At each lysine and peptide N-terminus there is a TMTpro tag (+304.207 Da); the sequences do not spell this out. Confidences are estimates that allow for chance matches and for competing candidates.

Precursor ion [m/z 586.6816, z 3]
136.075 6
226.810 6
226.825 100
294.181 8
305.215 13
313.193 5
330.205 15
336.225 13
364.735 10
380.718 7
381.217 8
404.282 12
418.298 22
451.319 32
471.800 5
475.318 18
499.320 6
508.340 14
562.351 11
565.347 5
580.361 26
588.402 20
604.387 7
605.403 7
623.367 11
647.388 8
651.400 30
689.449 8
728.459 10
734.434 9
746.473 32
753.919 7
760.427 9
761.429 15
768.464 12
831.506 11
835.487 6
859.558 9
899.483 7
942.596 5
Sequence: VALTGLTM[Oxidation]AEK 0.99
Mods: oxidation on M8
Chemical formula: C65[13C]14H138N14[15N]4O23S
Theoretical neutral mass: 1757.0254 Da
Error: -1.4 ppm
Bonds covered: 9 of 10
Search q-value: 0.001
Neutral mass: 1757.023 Da
Matched peaks: 305.215 = whole tag | 404.282 = b1+ | 451.319 = y1+ | 475.318 = b2+ | 562.351 = y2-H2O+ | 565.347 = precursor-CH4SO+++ | 580.361 = y2+ | 588.402 = b3+ | 651.400 = y3+ | 689.449 = b4+ | 728.459 = b5-H2O+ | 734.434 = y4-CH4SO+ | 746.473 = b5+ | 835.487 = y5-CH4SO+ | 859.558 = b6+ | 899.483 = y5+ | 942.596 = b7-H2O+

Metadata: Enzyme: trypsin. The spectra were recorded on Orbitrap Fusion Lumos.